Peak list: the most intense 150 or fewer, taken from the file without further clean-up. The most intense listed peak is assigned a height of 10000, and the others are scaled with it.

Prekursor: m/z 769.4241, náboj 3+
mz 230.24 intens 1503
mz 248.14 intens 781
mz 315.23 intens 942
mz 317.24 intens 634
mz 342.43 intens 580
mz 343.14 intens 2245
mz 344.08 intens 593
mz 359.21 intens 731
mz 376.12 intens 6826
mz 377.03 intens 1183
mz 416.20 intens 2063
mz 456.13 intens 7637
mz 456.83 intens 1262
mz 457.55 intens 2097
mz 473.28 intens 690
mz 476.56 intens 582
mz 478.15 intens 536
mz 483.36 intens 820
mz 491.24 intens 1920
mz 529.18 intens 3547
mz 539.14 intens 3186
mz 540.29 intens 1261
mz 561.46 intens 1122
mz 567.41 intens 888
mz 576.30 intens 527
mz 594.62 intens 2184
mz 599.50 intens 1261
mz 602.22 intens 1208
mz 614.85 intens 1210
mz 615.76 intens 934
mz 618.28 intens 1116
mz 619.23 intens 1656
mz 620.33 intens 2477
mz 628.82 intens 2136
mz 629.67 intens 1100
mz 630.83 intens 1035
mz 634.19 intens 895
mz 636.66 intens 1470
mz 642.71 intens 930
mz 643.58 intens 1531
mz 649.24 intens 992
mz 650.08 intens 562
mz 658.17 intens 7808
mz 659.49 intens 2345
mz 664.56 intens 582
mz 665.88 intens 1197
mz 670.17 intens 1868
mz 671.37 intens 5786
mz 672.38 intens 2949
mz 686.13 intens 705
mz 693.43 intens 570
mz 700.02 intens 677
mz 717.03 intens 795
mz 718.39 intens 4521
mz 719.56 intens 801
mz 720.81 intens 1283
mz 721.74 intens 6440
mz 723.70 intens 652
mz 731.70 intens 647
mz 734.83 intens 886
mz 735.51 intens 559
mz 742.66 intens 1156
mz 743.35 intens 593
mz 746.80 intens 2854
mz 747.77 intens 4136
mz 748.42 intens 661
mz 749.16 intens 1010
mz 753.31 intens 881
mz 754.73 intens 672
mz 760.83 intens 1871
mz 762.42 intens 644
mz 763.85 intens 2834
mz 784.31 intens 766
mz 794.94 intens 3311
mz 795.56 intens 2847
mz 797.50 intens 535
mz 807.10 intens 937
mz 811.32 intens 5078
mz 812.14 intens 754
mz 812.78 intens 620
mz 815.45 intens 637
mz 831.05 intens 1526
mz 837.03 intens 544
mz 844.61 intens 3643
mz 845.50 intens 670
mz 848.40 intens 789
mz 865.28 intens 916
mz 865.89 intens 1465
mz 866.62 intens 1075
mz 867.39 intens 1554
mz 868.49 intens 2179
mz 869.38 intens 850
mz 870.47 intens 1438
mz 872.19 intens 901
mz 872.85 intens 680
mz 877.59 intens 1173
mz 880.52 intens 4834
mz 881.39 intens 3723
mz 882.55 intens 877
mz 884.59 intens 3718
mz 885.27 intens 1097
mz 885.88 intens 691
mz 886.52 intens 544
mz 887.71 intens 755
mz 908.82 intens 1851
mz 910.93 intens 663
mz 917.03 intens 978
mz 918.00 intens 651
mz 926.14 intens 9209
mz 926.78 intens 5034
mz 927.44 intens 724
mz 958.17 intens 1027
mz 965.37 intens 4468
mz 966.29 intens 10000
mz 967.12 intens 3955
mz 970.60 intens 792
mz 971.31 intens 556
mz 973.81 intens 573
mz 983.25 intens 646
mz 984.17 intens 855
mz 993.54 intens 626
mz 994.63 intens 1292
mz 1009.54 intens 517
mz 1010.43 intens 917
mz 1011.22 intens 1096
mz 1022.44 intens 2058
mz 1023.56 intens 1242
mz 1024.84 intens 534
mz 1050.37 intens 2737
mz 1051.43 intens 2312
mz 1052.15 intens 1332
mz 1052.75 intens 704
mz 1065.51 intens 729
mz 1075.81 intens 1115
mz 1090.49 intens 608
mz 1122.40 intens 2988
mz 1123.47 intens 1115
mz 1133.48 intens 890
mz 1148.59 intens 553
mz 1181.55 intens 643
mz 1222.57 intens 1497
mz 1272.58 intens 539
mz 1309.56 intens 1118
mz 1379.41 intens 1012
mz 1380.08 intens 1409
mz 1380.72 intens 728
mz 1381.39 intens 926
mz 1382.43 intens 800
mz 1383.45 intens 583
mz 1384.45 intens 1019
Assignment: (+229.16)-LLPPDAEGPHGQFVQDK(+229.16)
Match probability: 99%
Molecular formula: C99[13C]8H166N24[15N]2O30 | Calculated mass: 2305.2472 Da | Precursor error: +1.4 ppm | Share of listed intensity explained: 34% | Cleavages seen: 12 of 16 | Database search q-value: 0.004 | Neutral mass: 2305.250 Da | Peptide ends: one end was not made by the enzyme | Order not fixed by the main ion series: P4-E7, P9-H10
What each peak is: b16++ = 966.29 | y15++ = 926.14 | b2 = 456.13 | y1 = 376.12 | b12++ = 721.74 | y10++ = 671.37 | y4 = 718.39 | b7 = 965.37 | b14++ = 844.61 | b13++ = 794.94 | y7 = 1050.37 | y7 13C = 1051.43 | b1 = 343.14 | b10++ = 628.82 | b8 = 1022.44 | y2 = 491.24 | y3 = 619.23 | b8 13C = 1023.56 | y3-NH3 = 602.22 | y1 13C = 377.03 | y14++ = 877.59 | y9++ = 642.71 | y5 = 865.28 | y4 13C = 719.56 | y6 = 993.54

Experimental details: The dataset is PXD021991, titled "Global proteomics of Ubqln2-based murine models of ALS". The study's record names Homo sapiens and Mus musculus. Experimental condition: material: hippocampus; tmt channels: Ubqln2 knockout and wild type littermates mixed; method: TMT10-plex SPS-MS3, Orbitrap Fusion; fraction: 6. Proteolytic enzyme: trypsin. Precursor fragmentation: CID. Expect fragment mass errors of up to 0.5 m/z.